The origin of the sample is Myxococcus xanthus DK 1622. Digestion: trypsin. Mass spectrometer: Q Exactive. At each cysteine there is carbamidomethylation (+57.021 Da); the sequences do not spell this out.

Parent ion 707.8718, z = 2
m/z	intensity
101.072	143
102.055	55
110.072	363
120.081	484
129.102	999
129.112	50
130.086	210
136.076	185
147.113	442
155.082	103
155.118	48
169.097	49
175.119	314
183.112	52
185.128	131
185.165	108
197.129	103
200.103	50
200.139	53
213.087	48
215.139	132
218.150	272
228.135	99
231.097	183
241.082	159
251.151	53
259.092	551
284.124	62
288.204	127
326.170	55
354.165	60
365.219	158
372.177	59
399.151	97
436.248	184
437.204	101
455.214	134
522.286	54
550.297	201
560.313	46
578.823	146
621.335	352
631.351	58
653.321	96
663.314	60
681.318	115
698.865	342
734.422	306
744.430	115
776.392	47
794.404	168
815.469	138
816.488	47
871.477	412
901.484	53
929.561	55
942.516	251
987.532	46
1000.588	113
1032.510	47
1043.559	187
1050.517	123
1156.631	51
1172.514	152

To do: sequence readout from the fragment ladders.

Precursor m/z 707.8718, charge 2+, neutral mass 1413.729 Da.

We read the y series from the C-terminus, starting from water plus a proton (19.018):
y1 147.113: +128.095 = K
y2 218.150: +71.037 = A
y3 365.219: +147.069 = F
y5 550.297: +185.078 = a gap (could be A + N, or G + Q, in either order)
y6 621.335: +71.038 = A
y7 734.422: +113.087 = L/I
y8 871.477: +137.055 = H
y9 942.516: +71.039 = A
y10 1043.559: +101.043 = T
From the final y ion to the whole peptide (MH+): 371.18 = residues left unassigned

b ions: N-terminus first, starting mass one proton (1.007):
b2 259.092: +258.085 = tentatively E + E
b3 372.177: +113.085 = L/I
b? 681.318: +309.141 = residues left unassigned
b? 794.404: +113.086 = L/I
b? 1050.517: +256.113 = tentatively Q + Q
Remaining mass between the last b ion and MH+ - H2O: 346.21 = residues left unassigned

These singly charged ions give only part of the sequence: [258.085 Da]LTAHLA[185.078 Da]FAK. Each L may be isoleucine.

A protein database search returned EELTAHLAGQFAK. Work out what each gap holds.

258.085: EE, 258.085 by calculation
185.078: GQ, 185.080 by calculation
Whole peptide: calculated 1413.725 Da, measured 1413.729.

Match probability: 99%
Ion assignments:
147.113 → y1
218.150 → y2
365.219 → y3
550.297 → y5
621.335 → y6
734.422 → y7
871.477 → y8
436.248 → y8++
942.516 → y9
1043.559 → y10
522.286 → y10++
578.823 → y11++
259.092 → b2
372.177 → b3
681.318 → b6
794.404 → b7
1050.517 → b10
129.102 → y1-H2O
130.086 → y1-NH3
200.139 → y2-H2O
241.082 → b2-H2O
354.165 → b3-H2O
455.214 → b4-H2O
663.314 → b6-H2O
776.392 → b7-H2O
1032.510 → b10-H2O
102.055 → a1
231.097 → a2
653.321 → a6
698.865 → parent-H2O++
185.128 → int. LA
197.129 → int. LT-H2O
215.139 → int. LT
251.151 → int. HL
101.072 → immonium Q
110.072 → immonium H
120.081 → immonium F